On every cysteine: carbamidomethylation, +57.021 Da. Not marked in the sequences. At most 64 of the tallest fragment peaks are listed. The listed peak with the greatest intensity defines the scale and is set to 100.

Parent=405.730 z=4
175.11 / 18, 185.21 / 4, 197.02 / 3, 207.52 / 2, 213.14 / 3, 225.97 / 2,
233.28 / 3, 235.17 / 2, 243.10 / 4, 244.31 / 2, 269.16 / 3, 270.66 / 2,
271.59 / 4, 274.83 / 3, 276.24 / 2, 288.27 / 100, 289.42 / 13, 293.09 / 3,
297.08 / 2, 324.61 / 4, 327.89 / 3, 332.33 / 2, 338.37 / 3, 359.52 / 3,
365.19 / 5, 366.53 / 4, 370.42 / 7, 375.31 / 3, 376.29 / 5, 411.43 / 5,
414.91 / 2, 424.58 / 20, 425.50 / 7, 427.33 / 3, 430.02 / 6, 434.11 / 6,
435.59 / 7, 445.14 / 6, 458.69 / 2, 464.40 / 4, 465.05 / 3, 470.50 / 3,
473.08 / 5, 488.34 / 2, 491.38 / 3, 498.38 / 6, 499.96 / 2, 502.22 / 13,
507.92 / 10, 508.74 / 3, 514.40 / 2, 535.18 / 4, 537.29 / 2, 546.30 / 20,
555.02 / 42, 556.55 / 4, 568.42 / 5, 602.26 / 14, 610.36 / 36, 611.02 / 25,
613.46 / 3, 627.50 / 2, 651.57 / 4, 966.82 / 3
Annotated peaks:
m/z 175.11: y1 +R
m/z 288.27: y2 +L
m/z 507.92: y12+++
m/z 213.14: b2 +VI
m/z 613.46: b5 +RDE
m/z 546.30: b9++
m/z 610.36: b10++ +Q
Putative IDs:
1. VIRDEVHQNQILR | 0.99
Modified residues: none | Formula: C69H118N24O21 | Calculated monoisotopic mass: 1618.8903 Da | Intensity explained: 38% | Bond coverage: 7 of 12 | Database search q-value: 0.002

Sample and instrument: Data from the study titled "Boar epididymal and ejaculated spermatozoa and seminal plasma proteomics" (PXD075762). The biological source of the sample is Sus scrofa domesticus. Recorded for this sample: strain: Pietrain; material: ejaculated spermatozoa; health: mature fertile; fraction: gel band 16; extract: SDS extraction, SDS-PAGE in-gel tryptic digest. The digesting enzyme was trypsin. Fragmentation: CID; instrument: LTQ Orbitrap Velos. Fragment masses are of low resolution, good to about 0.5 m/z.